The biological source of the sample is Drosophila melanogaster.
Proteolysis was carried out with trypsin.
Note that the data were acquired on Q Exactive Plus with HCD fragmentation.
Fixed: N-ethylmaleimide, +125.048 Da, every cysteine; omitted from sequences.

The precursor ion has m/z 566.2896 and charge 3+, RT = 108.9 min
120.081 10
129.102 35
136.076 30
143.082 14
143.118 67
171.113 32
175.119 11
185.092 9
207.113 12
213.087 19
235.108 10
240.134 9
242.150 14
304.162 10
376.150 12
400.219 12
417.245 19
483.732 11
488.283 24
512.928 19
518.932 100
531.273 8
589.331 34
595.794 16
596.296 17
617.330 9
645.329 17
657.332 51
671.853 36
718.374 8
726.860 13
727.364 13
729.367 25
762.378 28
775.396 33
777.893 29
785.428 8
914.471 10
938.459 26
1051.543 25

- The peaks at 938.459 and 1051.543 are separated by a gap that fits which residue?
  They sit 113.084 apart, and that matches leucine or isoleucine (L/I) (residue mass 113.084).

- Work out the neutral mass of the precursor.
  Evaluating 3 × (m/z − 1.00728) gives 1695.847 Da.

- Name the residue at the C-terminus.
  R (arginine).

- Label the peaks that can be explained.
  m/z 518.932: y13+++
m/z 671.853: y11++
m/z 589.331: y5
m/z 775.396: y7
m/z 136.076: Y immonium
m/z 777.893: y13++
m/z 938.459: y8
m/z 1051.543: y9
m/z 729.367: y12++
m/z 488.283: y4
m/z 417.245: y3
m/z 213.087: int PD
m/z 143.082: b2
m/z 376.150: int PDY
m/z 400.219: y3-NH3
m/z 175.119: y1
m/z 304.162: y2
m/z 185.092: int PD-CO
m/z 617.330: int PDYKL
m/z 240.134: b3
m/z 718.374: y6

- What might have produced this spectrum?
  AAPDYKLYGETAIER (very high, 99%)